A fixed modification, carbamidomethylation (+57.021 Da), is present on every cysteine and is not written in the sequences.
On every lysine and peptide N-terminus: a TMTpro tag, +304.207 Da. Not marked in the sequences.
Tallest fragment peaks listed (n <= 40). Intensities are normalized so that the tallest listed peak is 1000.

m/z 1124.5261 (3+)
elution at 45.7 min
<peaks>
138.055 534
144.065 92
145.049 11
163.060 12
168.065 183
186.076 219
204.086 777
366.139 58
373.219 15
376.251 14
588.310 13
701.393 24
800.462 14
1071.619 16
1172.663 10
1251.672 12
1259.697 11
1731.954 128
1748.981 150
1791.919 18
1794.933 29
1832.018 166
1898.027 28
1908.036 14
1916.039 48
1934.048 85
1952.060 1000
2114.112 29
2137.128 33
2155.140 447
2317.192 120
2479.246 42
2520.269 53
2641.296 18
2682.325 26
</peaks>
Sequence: AN(HexNAc4Hex5)STGTLVITNPTR [0.90]
Mods: an N-glycan of composition HexNAc4Hex5 on N2; Theoretical neutral mass: 3370.5569 Da; Error: -0.1 ppm; Explained intensity: 84%; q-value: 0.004; Protein: Contactin-1 (Cntn1, Q63198); Position in protein: 493-506; Organism: Rattus norvegicus; Neutral mass: 3370.556 Da
Identified fragments:
* 1952.060 = Y1
* 204.086 = HexNAc
* 138.055 = HexNAc fragment
* 2155.140 = Y2
* 186.076 = HexNAc-H2O
* 168.065 = HexNAc-2H2O
* 1748.981 = Y0
* 2317.192 = Y3
* 144.065 = HexNAc fragment
* 366.139 = HexHexNAc
* 2479.246 = Y4
* 701.393 = y6
* 2641.296 = Y5
* 1071.619 = y10
* 373.219 = y3
* 800.462 = y7
* 376.251 = b1
* 588.310 = y5
* 1259.697 = y12
* 1172.663 = y11

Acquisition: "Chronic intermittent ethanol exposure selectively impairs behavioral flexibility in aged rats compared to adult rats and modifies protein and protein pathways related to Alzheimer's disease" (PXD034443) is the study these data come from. The sample under study is from Rattus norvegicus. Experimental condition: material: hippocampus; time: aged (70 weeks old at start); tmt mix: ethanol gavage and water gavage rats; fraction: 23. Protease used: trypsin. Tandem mass spectra were obtained on Q Exactive HF.